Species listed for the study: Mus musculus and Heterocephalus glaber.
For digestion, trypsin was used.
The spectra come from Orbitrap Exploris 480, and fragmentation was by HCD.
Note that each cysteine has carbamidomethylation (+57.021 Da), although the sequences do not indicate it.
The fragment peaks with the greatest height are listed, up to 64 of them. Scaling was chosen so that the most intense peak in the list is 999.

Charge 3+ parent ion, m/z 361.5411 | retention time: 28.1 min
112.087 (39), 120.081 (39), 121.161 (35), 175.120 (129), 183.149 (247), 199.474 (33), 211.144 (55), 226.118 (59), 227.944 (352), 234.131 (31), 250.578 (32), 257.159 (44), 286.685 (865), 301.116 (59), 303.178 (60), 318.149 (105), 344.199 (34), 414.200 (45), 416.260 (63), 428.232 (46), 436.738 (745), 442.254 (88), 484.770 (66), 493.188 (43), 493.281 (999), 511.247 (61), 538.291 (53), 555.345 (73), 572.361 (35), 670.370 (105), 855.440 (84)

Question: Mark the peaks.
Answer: 175.120 y(1), 303.178 y(2), 572.361 y(4), 286.685 y(4)²⁺, 344.199 y(5)²⁺, 436.738 y(7)²⁺, 493.281 y(8)²⁺, 211.144 b(2), 511.247 b(5), 442.254 y(3)-NH3, 670.370 y(5)-NH3, 855.440 y(7)-NH3, 428.232 y(7)-NH3²⁺, 484.770 y(8)-NH3²⁺, 183.149 a(2), 301.116 int. GQD, 414.200 int. LGQD, 112.087 Imm-R-NH3

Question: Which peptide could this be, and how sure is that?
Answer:
- PLGQDIRQR (prob. 99%)

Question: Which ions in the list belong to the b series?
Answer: b2 and b5.

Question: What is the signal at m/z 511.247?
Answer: The signal at m/z 511.247 corresponds to b(5), namely the first 5 residues (PLGQD), charge 1+.

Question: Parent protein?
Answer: Apolipoprotein A-I (Apoa1, G5BQH5, Heterocephalus glaber), residues 166 to 174.

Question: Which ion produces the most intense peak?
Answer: m/z 493.281 corresponds to y(8)²⁺, i.e. the last 8 residues (LGQDIRQR), charge 2+.